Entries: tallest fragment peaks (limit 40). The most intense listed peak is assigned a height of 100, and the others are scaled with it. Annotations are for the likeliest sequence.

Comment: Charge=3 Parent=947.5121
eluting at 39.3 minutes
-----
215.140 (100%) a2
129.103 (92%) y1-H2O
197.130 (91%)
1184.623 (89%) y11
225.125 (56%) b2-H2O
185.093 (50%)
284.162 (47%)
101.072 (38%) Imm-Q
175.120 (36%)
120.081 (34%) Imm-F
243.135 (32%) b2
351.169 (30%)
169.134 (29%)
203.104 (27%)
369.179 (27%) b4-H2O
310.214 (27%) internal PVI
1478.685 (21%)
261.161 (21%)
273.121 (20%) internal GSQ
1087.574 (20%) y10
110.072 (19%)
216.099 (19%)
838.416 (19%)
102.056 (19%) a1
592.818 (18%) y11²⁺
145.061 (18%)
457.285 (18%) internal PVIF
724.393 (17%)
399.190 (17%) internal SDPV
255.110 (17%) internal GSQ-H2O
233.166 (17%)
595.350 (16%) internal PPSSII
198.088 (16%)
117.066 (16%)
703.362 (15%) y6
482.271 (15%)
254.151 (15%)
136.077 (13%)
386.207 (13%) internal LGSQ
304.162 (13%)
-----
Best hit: ELGSQIESDPVIFLKPPSSIIEQGEK
Certainty: possible

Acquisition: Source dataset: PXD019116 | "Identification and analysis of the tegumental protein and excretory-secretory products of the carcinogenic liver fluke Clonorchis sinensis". Species in the dataset: Rattus norvegicus and Clonorchis sinensis. Recorded for this sample: time: adult stage. Peptides were generated by digestion with trypsin. The mass spectrometer used for acquisition was LTQ Orbitrap Elite.